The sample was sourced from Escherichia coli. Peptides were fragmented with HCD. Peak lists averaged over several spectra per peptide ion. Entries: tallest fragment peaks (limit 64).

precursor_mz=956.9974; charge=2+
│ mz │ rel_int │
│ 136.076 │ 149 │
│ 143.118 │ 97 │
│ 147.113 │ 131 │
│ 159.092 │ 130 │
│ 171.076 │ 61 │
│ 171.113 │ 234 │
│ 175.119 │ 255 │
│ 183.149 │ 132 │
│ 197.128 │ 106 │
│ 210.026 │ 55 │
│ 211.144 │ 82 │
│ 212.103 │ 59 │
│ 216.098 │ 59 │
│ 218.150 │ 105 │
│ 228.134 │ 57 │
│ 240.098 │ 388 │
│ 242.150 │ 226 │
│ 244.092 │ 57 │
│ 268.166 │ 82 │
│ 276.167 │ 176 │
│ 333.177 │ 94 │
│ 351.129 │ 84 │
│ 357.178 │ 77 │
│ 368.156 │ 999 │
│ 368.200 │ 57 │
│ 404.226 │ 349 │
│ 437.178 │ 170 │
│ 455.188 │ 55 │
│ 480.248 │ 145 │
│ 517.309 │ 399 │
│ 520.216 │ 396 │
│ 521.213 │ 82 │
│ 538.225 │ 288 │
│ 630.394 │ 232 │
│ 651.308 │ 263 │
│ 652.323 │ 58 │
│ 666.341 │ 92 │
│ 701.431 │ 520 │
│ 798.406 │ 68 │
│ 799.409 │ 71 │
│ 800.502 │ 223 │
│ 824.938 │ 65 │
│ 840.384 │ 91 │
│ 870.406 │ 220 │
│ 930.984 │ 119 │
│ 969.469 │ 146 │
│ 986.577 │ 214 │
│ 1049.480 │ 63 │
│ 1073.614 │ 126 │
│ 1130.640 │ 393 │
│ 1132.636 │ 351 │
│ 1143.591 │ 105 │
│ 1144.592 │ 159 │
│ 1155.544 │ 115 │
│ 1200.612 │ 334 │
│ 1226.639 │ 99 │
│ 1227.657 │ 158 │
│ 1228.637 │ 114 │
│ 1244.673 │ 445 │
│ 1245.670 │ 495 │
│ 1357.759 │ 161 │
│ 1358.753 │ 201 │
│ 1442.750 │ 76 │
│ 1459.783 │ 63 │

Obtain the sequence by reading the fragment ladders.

Precursor neutral mass is 1911.980 Da (m/z 956.9974, charge state 2+).

y series, reading in from the C-terminus, initial value water plus a proton (19.018):
y1 175.119: +156.101 = R
y2 276.167: +101.048 = T
y3 404.226: +128.059 = Q
y4 517.309: +113.083 = L/I
y5 630.394: +113.085 = L/I
y6 701.431: +71.037 = A
y7 800.502: +99.071 = V
y8 986.577: +186.075 = W
y9 1073.614: +87.037 = S
y10 1130.640: +57.026 = G
y11 1244.673: +114.033 = N
y12 1357.759: +113.086 = L/I
MH+ minus the last y ion: 555.23 = unidentified residues

Starting from a proton (1.007), the b series reads from the N-terminus:
b? 240.098: +239.091 = unidentified residues
b? 368.156: +128.058 = Q
b? 455.188: +87.032 = S
b? 840.384: +385.196 = unidentified residues

Across the two ladders, b 455.188 to the complement of y 1357.759: 101.05 = T

Putting the steps together: <gap 239.091>QSTLNGSWVALLQTR. This is not a full sequence. Any L could be I.

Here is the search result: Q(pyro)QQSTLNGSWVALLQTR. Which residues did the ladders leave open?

239.091 Da is Q(pyro)Q, whose residues add up to 239.091.
Total: 1911.980 Da calculated, 1911.980 Da from the precursor.

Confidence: firm, 99%
Peak identities:
143.118,internal VA-CO
159.092,immonium W
171.113,internal VA
175.119,y1
212.103,a2
216.098,internal QS
228.134,internal LN
240.098,b2
242.150,internal LQ
276.167,y2
351.129,b3-NH3
368.156,b3
404.226,y3
437.178,b4-H2O
455.188,b4
517.309,y4
538.225,b5-H2O
630.394,y5
651.308,b6-H2O
701.431,y6
800.502,y7
840.384,b8
986.577,y8
1073.614,y9
1130.640,y10
1227.657,y11-NH3
1244.673,y11
1245.670,y11 iso1
1357.759,y12
1358.753,y12 iso1